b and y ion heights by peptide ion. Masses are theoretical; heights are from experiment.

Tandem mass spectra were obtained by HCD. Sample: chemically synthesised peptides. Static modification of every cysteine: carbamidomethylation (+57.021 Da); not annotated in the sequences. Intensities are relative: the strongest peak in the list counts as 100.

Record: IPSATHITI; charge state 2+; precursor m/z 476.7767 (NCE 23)
'132.102' '4' y1
'211.144' '8' b2
'233.150' '16' y2
'304.164' '3' b6++
'346.234' '2' y3
'360.706' '5' b7++
'411.229' '26' b8++
'420.235' '100' y8++
'584.340' '1' y5
'607.320' '12' b6
'655.377' '2' y6
'720.404' '11' b7
'742.409' '20' y7
'821.452' '4' b8
'839.462' '25' y8

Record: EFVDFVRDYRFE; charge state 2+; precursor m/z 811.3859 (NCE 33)
'148.060' '27' y1
'277.118' '26' b2
'295.129' '12' y2
'376.187' '9' b3
'492.749' '7' y7++
'566.283' '69' y8++
'614.293' '100' y4
'664.325' '18' b10++
'673.330' '12' y10++
'729.320' '6' y5
'737.859' '11' b11++
'746.865' '32' y11++
'1008.479' '56' b8

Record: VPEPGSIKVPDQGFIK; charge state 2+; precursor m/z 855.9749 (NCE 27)
'147.113' '5' y1
'197.128' '11' b2
'260.197' '8' y2
'326.171' '18' b3
'407.265' '3' y3
'464.287' '4' y4
'480.245' '2' b5
'567.277' '3' b6
'592.345' '26' y5
'616.356' '1' y11++
'680.361' '7' b7
'693.393' '100' y13++
'726.380' '9' b14++
'757.914' '12' y14++
'782.922' '10' b15++
'804.425' '35' y7
'806.441' '43' y15++
'808.456' '9' b8
'903.493' '13' y8
'907.525' '15' b9
'1031.588' '14' y9
'1119.604' '14' b11
'1144.672' '4' y10
'1231.704' '2' y11
'1247.663' '1' b12
'1288.726' '4' y12
'1385.779' '14' y13
'1451.753' '4' b14
'1514.821' '5' y14
'1564.837' '1' b15

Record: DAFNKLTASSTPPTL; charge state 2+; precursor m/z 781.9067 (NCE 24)
'132.102' '3' y1
'187.071' '1' b2
'233.150' '5' y2
'330.202' '8' y3
'427.255' '100' y4
'448.183' '2' b4
'528.303' '4' y5
'576.278' '2' b5
'615.335' '2' y6
'689.362' '6' b6
'702.367' '5' y7
'773.404' '26' y8
'790.409' '6' b7
'861.446' '6' b8
'874.452' '3' y9
'948.479' '2' b9
'1035.510' '3' b10
'1136.558' '20' b11

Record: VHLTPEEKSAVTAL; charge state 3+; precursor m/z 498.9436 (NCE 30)
'132.102' '100' y1
'203.139' '39' y2
'237.135' '77' b2
'304.187' '3' y3
'350.219' '42' b3
'451.266' '44' b4
'467.753' '3' b8++
'511.269' '5' b9++
'546.788' '20' b10++
'548.319' '1' b5
'573.306' '5' y11++
'596.322' '9' b11++
'646.846' '8' b12++
'677.362' '6' b6
'682.364' '7' b13++
'806.404' '15' b7
'934.499' '4' b8
'1021.531' '2' b9
'1092.568' '3' b10

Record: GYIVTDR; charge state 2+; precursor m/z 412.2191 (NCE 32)
'175.119' '44' y1
'221.092' '23' b2
'290.146' '3' y2
'334.176' '6' b3
'391.194' '46' y3
'490.262' '100' y4
'603.346' '74' y5